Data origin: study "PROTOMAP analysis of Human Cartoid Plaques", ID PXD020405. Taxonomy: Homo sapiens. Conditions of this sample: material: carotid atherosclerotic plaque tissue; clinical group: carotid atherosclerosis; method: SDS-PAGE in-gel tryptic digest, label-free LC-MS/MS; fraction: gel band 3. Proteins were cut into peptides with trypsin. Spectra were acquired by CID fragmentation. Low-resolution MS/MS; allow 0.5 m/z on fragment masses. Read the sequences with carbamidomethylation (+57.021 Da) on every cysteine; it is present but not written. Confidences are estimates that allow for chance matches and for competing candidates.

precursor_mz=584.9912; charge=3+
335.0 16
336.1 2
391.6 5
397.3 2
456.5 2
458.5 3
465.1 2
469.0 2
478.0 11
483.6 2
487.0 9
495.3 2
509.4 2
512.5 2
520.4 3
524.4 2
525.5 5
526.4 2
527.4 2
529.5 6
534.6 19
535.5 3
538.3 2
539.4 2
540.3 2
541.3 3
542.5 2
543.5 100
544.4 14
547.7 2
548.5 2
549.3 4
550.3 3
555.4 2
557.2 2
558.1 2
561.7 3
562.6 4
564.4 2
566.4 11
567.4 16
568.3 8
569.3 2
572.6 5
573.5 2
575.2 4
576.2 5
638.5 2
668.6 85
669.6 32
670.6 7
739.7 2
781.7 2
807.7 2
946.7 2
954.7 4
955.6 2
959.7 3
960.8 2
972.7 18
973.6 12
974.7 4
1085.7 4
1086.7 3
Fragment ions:
458.5,y4
668.6,y6
335.0,y6²⁺
781.7,y7
391.6,y7²⁺
575.2,b5
972.7,b8
487.0,b8²⁺
1085.7,b9
543.5,b9²⁺
478.0,b8-H2O²⁺
534.6,b9-H2O²⁺
669.6,y6+i
973.6,b8+i
1086.7,b9+i
Interpretation: FTQTPYSFLPLPTIK
Estimated confidence: 70%